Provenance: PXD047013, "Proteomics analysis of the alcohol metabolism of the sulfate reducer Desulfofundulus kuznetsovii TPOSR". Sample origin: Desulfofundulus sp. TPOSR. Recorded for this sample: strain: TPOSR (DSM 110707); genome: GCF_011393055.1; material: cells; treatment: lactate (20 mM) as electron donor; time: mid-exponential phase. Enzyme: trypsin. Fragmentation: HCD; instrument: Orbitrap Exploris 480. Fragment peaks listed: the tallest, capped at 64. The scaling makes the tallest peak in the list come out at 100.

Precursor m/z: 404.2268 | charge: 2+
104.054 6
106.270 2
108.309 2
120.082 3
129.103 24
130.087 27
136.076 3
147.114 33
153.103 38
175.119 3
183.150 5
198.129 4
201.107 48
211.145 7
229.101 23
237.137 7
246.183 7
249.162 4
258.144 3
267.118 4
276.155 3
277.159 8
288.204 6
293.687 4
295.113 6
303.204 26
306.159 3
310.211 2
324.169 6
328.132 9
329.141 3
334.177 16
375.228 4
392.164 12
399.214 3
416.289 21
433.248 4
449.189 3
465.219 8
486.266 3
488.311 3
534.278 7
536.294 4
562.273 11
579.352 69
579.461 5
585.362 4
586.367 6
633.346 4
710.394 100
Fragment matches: 147.11 = y1 +K; 246.18 = y2 +V; 303.20 = y3 +G; 416.29 = y4 +L; 579.35 = y5 +Y; 710.39 = y6 +M; 229.10 = b2 +PM; 392.16 = b3 +Y; 562.27 = b5 +LG; 129.10 = y1-H2O; 130.09 = y1-NH3; 201.11 = a2; 534.28 = a5; 249.16 = int YL-CO; 267.12 = int MY-CO; 277.16 = int YL; 295.11 = int MY; 334.18 = int YLG; 433.25 = int YLGV; 465.22 = int MYLG; 104.05 = imm M; 136.08 = imm Y
Peptide: PMYLGVK
Chance of being right: 0.99
Calculated mass: 806.4360 Da; Precursor mass error: +3.7 ppm; Share of listed intensity explained: 76%; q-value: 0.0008; Order not fixed by the main ion series: none